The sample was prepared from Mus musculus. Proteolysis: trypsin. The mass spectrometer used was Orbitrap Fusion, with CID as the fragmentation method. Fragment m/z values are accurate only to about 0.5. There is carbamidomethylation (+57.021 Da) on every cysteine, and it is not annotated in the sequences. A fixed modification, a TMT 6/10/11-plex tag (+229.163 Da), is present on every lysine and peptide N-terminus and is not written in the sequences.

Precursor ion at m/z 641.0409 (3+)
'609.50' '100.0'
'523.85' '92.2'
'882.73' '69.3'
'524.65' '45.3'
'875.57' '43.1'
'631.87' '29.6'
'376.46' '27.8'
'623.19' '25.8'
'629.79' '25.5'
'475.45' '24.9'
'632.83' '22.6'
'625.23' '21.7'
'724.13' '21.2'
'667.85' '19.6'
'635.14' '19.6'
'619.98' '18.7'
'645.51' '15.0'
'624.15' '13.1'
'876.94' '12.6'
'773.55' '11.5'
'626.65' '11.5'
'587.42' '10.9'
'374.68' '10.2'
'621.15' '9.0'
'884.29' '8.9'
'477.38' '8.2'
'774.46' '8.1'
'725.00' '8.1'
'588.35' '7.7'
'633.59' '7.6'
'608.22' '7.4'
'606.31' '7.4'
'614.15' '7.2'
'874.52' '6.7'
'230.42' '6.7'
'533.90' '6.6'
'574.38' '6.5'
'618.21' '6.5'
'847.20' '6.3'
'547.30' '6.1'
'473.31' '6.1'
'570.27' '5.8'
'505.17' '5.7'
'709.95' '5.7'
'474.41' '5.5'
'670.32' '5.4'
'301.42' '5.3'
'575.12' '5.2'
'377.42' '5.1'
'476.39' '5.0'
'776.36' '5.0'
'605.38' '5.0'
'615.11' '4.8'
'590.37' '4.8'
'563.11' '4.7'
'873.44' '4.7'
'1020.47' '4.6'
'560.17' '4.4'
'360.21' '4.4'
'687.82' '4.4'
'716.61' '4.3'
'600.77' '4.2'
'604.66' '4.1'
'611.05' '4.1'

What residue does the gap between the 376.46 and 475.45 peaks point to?
The gap comes to 98.99. The residue that fits is valine (V), residue mass 99.07.

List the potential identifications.
KCPSDTEGLVK
Posterior probability: 99%

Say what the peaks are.
374.68 = b(2)++, 376.46 = y(1)+, 377.42 = y(1)+ 13C, 475.45 = y(2)+, 476.39 = y(2)+ 13C, 523.85 = b(5)++, 574.38 = b(6)++, 587.42 = b(1)+, 629.79 = b(7)-H2O++, 635.14 = precursor-H2O+++, 645.51 = y(4)+, 724.13 = b(9)++, 773.55 = b(10)++, 875.57 = y(6)+

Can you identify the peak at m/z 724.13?
The identity of the m/z 724.13 peak is b(9)++: the first 9 residues (KCPSDTEGL), charge 2+.

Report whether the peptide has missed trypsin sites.
n = 1; after K1.

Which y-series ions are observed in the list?
y1, y2, y4 and y6.

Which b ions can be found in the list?
b1, b2, b5, b6, b9 and b10.